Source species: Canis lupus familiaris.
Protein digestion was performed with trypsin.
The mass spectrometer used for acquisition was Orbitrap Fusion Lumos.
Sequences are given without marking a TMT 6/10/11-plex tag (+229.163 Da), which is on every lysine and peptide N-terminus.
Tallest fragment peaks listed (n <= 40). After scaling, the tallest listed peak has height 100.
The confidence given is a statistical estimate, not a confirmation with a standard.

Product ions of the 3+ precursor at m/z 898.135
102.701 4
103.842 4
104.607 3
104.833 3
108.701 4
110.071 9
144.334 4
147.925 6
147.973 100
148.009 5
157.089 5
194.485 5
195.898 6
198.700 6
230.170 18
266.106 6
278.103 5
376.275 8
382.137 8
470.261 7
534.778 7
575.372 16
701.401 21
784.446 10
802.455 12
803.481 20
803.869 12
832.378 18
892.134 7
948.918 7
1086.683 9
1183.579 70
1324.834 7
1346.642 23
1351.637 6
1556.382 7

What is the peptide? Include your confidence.
1) GATELTHEDYMEGILEVQAK (confidence 99%)

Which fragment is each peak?
y1 at 376.275, y3 at 575.372, y5 at 803.481, y8 at 1086.683, b5 at 701.401, b6 at 802.455, b7(2+) at 470.261, b8(2+) at 534.778, b9 at 1183.579, b10 at 1346.642, b12(2+) at 803.869, b13(2+) at 832.378, b6-H2O at 784.446, p-H2O(3+) at 892.134, int(HED) at 382.137, immonium H at 110.071, cleaved tag at 230.170

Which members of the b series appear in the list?
b5, b6, b7, b8, b9, b10, b12 and b13.

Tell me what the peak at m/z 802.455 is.
m/z 802.455 corresponds to b6, i.e. the first 6 residues (GATELT), charge 1+.

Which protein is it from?
26S proteasome regulatory subunit 6A (LOC100687152, A0A8C0MGW5), residues 411 to 430.

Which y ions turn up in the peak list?
y1, y3, y5 and y8.